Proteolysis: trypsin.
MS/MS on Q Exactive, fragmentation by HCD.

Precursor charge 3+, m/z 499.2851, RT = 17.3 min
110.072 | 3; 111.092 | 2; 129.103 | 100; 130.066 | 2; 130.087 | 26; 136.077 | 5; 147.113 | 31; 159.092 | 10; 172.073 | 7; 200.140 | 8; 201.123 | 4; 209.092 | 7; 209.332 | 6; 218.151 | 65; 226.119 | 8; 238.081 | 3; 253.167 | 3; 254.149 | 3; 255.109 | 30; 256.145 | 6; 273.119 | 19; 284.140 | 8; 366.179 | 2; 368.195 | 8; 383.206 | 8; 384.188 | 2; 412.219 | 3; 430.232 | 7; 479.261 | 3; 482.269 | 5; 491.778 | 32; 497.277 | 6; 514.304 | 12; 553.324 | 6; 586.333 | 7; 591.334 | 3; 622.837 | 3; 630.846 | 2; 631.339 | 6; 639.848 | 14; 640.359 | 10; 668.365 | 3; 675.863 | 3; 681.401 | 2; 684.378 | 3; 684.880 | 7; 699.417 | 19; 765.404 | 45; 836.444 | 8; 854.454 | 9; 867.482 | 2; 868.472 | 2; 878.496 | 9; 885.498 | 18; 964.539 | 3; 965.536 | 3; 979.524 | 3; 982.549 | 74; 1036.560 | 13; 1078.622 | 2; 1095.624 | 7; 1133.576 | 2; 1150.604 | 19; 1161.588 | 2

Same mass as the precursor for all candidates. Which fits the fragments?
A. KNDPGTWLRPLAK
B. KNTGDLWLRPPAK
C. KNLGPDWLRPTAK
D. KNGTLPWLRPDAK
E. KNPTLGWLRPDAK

(D)
Matched b and y ion counts: 4 for A, 6 for B, 4 for C, 12 for D and 8 for E.

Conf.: confident
Peak labels:
y1-H2O: 129.10
y8: 982.55
y2: 218.15
int PWLRPD: 765.40
y8(2+): 491.78
y1: 147.11
int NGT-H2O: 255.11
y1-NH3: 130.09
int NGT: 273.12
y6: 699.42
y7: 885.50
b11(2+): 639.85
b5: 514.30
imm(W): 159.09
b4-H2O: 383.21
b2-NH3: 226.12
int PW: 284.14
y2-H2O: 200.14
y5: 586.33
y9: 1095.62
y4: 430.23
int NG: 172.07
int PWLR: 553.32
b11-NH3(2+): 631.34
int PW-CO: 256.15
b5-NH3: 497.28
y2-NH3: 201.12
y8-H2O isotope: 965.54
y12(2+): 684.38
y4-H2O: 412.22
y12-NH3(2+): 675.86
y8-H2O: 964.54
y7-H2O: 867.48
b4-NH3: 384.19
b11-H2O(2+): 630.85
y6-H2O: 681.40
y7-NH3: 868.47